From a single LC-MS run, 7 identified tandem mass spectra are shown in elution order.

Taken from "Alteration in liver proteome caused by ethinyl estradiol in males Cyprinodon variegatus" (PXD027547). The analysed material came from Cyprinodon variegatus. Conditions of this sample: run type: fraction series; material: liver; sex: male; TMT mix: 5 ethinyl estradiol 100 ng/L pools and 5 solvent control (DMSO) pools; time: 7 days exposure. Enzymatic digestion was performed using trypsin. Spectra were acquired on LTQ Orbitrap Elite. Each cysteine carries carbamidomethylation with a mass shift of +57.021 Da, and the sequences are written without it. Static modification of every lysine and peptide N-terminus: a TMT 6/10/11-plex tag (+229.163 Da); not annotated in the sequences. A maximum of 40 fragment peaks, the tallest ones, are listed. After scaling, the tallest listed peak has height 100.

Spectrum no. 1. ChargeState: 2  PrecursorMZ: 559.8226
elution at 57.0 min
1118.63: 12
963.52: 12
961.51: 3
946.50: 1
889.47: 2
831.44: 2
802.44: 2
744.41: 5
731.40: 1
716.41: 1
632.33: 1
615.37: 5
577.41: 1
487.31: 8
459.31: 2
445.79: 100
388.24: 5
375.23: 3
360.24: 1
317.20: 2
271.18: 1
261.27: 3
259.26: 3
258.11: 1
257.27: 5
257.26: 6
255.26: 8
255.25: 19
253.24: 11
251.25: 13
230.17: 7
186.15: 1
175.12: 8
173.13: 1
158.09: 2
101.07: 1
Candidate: SAVQESLR
Certainty: 99%
Marked peaks: 101.07 -> immonium Q | 158.09 -> y1-NH3 | 175.12 -> y1 | 230.17 -> cleaved tag | 271.18 -> y2-NH3 | 317.20 -> b1 | 360.24 -> a2 | 375.23 -> y3 | 388.24 -> b2 | 459.31 -> a3 | 487.31 -> b3 | 615.37 -> b4 | 632.33 -> y5 | 716.41 -> a5 | 731.40 -> y6 | 744.41 -> b5 | 802.44 -> y7 | 831.44 -> b6 | 1118.63 -> precursor

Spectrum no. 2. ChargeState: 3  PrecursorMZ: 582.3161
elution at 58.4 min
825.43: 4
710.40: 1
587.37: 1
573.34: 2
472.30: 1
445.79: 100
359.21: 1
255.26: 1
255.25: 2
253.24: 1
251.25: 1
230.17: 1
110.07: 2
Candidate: EITHDPATGAM(+15.99)K
Certainty: 90%
Marked peaks: 110.07 -> immonium H | 230.17 -> cleaved tag | 359.21 -> b1 | 472.30 -> b2 | 573.34 -> b3 | 587.37 -> y4-CH4SO | 710.40 -> b4 | 825.43 -> b5

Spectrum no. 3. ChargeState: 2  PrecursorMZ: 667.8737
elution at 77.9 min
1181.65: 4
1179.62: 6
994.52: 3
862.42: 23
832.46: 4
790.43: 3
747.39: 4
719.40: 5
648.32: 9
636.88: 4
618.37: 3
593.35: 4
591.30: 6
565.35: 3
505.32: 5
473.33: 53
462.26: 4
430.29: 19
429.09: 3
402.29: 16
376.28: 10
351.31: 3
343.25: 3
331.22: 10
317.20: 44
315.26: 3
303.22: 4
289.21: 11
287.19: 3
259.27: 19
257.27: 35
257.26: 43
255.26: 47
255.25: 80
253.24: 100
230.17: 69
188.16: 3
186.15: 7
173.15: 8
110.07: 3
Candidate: TMEGVDPK
Certainty: 99%
Marked peaks: 230.17 -> cleaved tag | 303.22 -> a1 | 331.22 -> b1 | 376.28 -> y1 | 462.26 -> b2 | 473.33 -> y2 | 591.30 -> b3 | 648.32 -> b4 | 719.40 -> a5 | 747.39 -> b5 | 862.42 -> b6

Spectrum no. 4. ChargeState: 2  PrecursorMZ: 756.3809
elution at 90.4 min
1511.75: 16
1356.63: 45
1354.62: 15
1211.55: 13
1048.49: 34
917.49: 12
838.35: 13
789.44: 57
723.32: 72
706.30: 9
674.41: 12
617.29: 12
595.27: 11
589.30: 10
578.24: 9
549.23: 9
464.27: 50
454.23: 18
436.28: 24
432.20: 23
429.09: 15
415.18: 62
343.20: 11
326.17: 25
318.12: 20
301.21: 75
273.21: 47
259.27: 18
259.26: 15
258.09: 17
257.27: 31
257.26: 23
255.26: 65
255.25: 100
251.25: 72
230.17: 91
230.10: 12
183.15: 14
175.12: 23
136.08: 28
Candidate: AYPIDQYPCR
Certainty: 99%
Marked peaks: 136.08 -> immonium Y | 175.12 -> y1 | 230.10 -> int. PC-CO | 230.17 -> cleaved tag | 258.09 -> int. PC | 273.21 -> a1 | 301.21 -> b1 | 318.12 -> y2-NH3 | 326.17 -> int. PID | 415.18 -> y3-NH3 | 432.20 -> y3 | 436.28 -> a2 | 454.23 -> int. PIDQ | 464.27 -> b2 | 578.24 -> y4-NH3 | 595.27 -> y4 | 617.29 -> int. PIDQY | 674.41 -> b4 | 706.30 -> y5-NH3 | 723.32 -> y5 | 789.44 -> b5 | 838.35 -> y6 | 917.49 -> b6 | 1048.49 -> y8 | 1211.55 -> y9 | 1511.75 -> precursor

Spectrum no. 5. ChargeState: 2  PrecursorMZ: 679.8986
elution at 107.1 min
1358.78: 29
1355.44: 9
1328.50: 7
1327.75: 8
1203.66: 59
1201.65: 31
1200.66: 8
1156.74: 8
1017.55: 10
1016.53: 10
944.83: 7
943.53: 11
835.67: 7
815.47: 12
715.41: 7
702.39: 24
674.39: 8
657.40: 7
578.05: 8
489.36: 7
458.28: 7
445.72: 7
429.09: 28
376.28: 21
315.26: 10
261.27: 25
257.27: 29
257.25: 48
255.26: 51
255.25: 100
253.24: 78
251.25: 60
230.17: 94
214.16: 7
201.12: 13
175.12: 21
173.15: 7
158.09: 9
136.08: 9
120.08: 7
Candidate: IETELQQIR
Certainty: 90%
Marked peaks: 158.09 -> y1-NH3 | 175.12 -> y1 | 230.17 -> cleaved tag | 315.26 -> a1 | 657.40 -> y5 | 674.39 -> a4 | 702.39 -> b4 | 815.47 -> b5 | 943.53 -> b6 | 1016.53 -> y8 | 1358.78 -> precursor

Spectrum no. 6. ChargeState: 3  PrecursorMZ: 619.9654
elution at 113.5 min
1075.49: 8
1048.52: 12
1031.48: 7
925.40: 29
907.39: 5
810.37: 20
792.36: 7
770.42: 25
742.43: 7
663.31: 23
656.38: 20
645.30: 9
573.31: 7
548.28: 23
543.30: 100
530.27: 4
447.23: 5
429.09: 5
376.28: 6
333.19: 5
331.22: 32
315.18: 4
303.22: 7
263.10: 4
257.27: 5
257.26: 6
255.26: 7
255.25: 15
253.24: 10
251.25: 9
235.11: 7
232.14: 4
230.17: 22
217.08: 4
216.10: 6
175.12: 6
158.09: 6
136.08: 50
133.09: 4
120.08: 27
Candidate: TPDLNYDFDTNTGR
Certainty: 99%
Marked peaks: 120.08 -> immonium F | 136.08 -> immonium Y | 158.09 -> y1-NH3 | 175.12 -> y1 | 216.10 -> int. TN | 217.08 -> int. DT | 230.17 -> cleaved tag | 232.14 -> y2 | 235.11 -> int. DF-CO | 263.10 -> int. DF | 303.22 -> a1 | 315.18 -> y3-H2O | 331.22 -> b1 | 333.19 -> y3 | 447.23 -> y4 | 530.27 -> y5-H2O | 543.30 -> b3 | 548.28 -> y5 | 645.30 -> y6-H2O | 656.38 -> b4 | 663.31 -> y6 | 742.43 -> a5 | 770.42 -> b5 | 792.36 -> y7-H2O | 810.37 -> y7 | 907.39 -> y8-H2O | 925.40 -> y8 | 1031.48 -> b7-NH3 | 1048.52 -> b7

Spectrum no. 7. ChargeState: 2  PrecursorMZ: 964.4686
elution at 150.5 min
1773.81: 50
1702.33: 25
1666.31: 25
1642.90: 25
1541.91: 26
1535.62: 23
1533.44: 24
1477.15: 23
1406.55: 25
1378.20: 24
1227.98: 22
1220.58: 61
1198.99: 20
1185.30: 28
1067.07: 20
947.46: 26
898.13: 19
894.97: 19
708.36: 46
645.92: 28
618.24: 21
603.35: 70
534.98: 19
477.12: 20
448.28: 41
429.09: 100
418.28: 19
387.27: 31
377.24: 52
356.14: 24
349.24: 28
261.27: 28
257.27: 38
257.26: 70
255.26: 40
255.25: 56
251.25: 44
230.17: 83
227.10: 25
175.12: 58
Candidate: FAMEPEEFDSEVLR
Certainty: 90%
Marked peaks: 175.12 -> y1 | 230.17 -> cleaved tag | 349.24 -> a1 | 356.14 -> int. EPE | 377.24 -> b1 | 387.27 -> y3 | 448.28 -> b2 | 603.35 -> y5 | 618.24 -> int. PEEFD | 708.36 -> b4 | 1220.58 -> y10